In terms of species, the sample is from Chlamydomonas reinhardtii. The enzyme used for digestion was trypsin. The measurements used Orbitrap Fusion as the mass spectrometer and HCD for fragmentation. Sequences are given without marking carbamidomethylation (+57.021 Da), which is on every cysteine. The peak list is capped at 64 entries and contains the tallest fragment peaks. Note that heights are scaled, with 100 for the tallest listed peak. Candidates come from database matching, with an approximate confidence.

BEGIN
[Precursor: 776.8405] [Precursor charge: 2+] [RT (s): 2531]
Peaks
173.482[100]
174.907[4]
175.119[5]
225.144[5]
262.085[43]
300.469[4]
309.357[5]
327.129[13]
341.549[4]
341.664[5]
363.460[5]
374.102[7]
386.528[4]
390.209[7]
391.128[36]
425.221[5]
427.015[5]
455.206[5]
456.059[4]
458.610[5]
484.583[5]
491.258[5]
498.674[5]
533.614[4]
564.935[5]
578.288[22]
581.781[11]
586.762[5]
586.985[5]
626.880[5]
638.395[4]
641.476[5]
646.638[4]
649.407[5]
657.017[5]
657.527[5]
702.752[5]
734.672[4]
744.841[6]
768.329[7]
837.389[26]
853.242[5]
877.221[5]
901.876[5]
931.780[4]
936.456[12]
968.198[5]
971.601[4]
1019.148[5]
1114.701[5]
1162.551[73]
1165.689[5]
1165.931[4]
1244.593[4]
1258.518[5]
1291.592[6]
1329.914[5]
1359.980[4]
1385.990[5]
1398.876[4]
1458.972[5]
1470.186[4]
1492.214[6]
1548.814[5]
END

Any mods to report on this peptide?
Yes. Modification list: oxidation on M1.

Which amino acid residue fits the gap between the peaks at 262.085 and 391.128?
That is a gap of 129.043, so it matches glutamate (E) (residue mass 129.043).

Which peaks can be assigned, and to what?
175.119 → y(1) +R
390.209 → y(3) +TN
491.258 → y(4) +T
578.288 → y(5) +S
837.389 → y(7) +CV
936.456 → y(8) +V
1162.551 → y(10) +PE
581.781 → y(10)^2+
1291.592 → y(11) +E
262.085 → b(2) +M(+15.99)N
391.128 → b(3) +E
327.129 → b(3)-CH4SO
374.102 → b(3)-NH3
744.841 → p-CH4SO^2+
768.329 → p-NH3^2+

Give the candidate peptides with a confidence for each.
M(+15.99)NEPEVCVSTTNR
Match probability: 0.99
Other contenders: none found

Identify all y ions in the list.
y1, y3, y4, y5, y7, y8, y10 and y11.